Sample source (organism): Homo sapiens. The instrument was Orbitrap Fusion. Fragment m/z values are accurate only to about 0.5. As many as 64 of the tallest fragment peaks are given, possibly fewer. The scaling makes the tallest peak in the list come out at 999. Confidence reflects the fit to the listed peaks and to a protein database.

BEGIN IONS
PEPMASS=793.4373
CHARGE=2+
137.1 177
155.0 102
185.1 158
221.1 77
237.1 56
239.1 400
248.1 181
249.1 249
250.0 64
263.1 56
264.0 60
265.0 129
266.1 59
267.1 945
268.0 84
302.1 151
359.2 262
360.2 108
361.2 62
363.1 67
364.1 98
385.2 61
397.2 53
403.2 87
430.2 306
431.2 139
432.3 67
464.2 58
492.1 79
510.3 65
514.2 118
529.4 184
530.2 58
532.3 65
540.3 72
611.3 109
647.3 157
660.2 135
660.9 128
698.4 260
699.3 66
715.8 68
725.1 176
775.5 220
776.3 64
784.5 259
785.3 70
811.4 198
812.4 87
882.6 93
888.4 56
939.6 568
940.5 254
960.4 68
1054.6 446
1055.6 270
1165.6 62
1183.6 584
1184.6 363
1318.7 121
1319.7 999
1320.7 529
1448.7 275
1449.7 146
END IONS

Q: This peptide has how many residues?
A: 14 residues in total.

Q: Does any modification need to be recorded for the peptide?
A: Yes - a heavy SILAC label on K3 and a heavy SILAC label on R14.

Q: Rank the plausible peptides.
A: HEK(+8)EDGAISTIVLR(+10) (high)

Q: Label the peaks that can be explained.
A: {"185.1": "y1", "397.2": "y3", "510.3": "y4", "611.3": "y5", "698.4": "y6", "811.4": "y7", "882.6": "y8", "939.6": "y9", "1054.6": "y10", "1183.6": "y11", "1319.7": "y12", "660.2": "y12(2+)", "1448.7": "y13", "725.1": "y13(2+)", "267.1": "b2", "403.2": "b3", "532.3": "b4", "647.3": "b5", "888.4": "b8", "1165.6": "y11-H2O", "249.1": "b2-H2O", "385.2": "b3-H2O", "514.2": "b4-H2O", "239.1": "a2", "784.5": "precursor-H2O(2+)", "699.3": "y6 13C", "812.4": "y7 13C", "940.5": "y9 13C", "1055.6": "y10 13C", "1184.6": "y11 13C", "1320.7": "y12 13C", "1449.7": "y13 13C"}

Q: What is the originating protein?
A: T-complex protein 1 subunit theta (CCT8, P50990), residues 365 to 378.

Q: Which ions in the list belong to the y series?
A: y1, y3, y4, y5, y6, y7, y8, y9, y10, y11, y12 and y13.